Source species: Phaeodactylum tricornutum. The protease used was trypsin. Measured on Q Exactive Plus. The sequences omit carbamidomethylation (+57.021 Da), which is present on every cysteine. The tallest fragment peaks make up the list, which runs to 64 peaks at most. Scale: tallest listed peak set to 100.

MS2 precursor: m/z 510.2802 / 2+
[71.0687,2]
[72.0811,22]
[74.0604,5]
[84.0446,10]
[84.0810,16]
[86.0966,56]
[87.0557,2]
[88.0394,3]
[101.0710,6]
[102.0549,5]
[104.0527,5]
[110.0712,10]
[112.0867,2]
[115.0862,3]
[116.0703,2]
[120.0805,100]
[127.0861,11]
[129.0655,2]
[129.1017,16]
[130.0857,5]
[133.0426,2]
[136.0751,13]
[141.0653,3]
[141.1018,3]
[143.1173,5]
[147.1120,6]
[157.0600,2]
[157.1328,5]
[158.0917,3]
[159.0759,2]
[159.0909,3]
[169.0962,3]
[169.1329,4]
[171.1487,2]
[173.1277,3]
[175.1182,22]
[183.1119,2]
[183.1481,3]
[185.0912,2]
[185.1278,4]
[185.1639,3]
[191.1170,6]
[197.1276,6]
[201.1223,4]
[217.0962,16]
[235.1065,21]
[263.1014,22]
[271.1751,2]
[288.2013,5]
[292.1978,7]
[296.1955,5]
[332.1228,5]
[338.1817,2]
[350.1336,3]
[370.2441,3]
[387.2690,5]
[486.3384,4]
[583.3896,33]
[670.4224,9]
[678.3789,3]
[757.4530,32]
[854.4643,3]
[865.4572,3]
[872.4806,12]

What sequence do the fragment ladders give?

The precursor's neutral mass is 1018.546 Da, given m/z 510.2802 and charge 2+.

Start at 19.018 (water plus a proton) and follow the y series from the C-terminus:
y1 175.1182: +156.1004 = R
y2 288.2013: +113.0831 = L/I
y3 387.2690: +99.0677 = V
y4 486.3384: +99.0694 = V
y5 583.3896: +97.0512 = P
y6 670.4224: +87.0328 = S
y7 757.4530: +87.0306 = S
y8 872.4806: +115.0276 = D
Going from the last y ion to the whole peptide (MH+): 147.07 = F

b ladder, starting at 1.007 for a proton, read from the N-terminus:
b2 263.1014: +262.0941 = a gap that may be D + F, or M + M (this step gives no order)
b3 350.1336: +87.0322 = S

FDSSPVVIR, calculated mass 1018.545 Da, is the peptide that was matched. These steps cannot tell L from I.

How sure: 99%
Peak assignments: 72.0811 [V immonium] | 86.0966 [L/I immonium] | 88.0394 [D immonium] | 112.0867 [R-NH3 immonium] | 120.0805 [F immonium] | 158.0917 [y1-NH3] | 169.1329 [int(PV-CO)] | 175.1182 [y1] | 185.0912 [int(SP)] | 197.1276 [int(PV)] | 235.1065 [a2] | 263.1014 [b2] | 271.1751 [y2-NH3] | 288.2013 [y2] | 292.1978 [y5++] | 296.1955 [int(PVV)] | 332.1228 [b3-H2O] | 350.1336 [b3] | 370.2441 [y3-NH3] | 387.2690 [y3] | 486.3384 [y4] | 583.3896 [y5] | 670.4224 [y6] | 757.4530 [y7] | 854.4643 [y8-H2O] | 872.4806 [y8]